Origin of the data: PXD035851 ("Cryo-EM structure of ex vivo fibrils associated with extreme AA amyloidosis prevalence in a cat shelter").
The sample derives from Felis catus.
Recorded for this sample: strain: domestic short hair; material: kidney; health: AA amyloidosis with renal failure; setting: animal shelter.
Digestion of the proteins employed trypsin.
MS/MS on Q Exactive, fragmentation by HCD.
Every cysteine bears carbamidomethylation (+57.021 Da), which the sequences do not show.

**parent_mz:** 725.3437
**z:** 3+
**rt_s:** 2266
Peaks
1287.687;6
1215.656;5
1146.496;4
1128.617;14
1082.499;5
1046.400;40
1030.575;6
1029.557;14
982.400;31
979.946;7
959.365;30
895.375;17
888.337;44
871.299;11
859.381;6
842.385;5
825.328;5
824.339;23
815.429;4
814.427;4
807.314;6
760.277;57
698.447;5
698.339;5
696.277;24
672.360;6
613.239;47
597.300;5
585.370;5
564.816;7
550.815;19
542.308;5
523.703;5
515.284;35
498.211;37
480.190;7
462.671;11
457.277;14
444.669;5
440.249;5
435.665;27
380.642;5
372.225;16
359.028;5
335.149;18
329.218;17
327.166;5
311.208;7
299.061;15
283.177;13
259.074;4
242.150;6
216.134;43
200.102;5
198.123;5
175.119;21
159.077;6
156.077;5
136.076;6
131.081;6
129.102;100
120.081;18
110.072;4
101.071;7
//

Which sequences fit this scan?
SKIQKLESDVSAQM(ox)DYCR
Certainty: high, 99%
Next best: none close

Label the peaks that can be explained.
* 101.071 = imm. Q
* 131.081 = int. SA-28
* 136.076 = imm. Y
* 159.077 = int. SA
* 175.119 = y1
* 198.123 = b2-18
* 200.102 = int. AQ
* 216.134 = b2
* 242.150 = int. IQ
* 311.208 = b3-18
* 329.218 = b3
* 335.149 = y2
* 380.642 = y5^2
* 435.665 = y6-18^2
* 440.249 = b4-17
* 444.669 = y6^2
* 457.277 = b4
* 480.190 = y7^2
* 498.211 = y3
* 515.284 = b9^2
* 523.703 = y8^2
* 564.816 = b10^2
* 585.370 = b5
* 613.239 = y4
* 696.277 = y5-64
* 698.447 = b6
* 760.277 = y5
* 824.339 = y6-64
* 859.381 = y14^2
* 871.299 = y6-17
* 888.337 = y6
* 895.375 = y7-64
* 959.365 = y7
* 979.946 = y16^2
* 982.400 = y8-64
* 1029.557 = b9
* 1046.400 = y8
* 1128.617 = b10
* 1215.656 = b11

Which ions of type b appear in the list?
b2, b3, b4, b5, b6, b9, b10 and b11.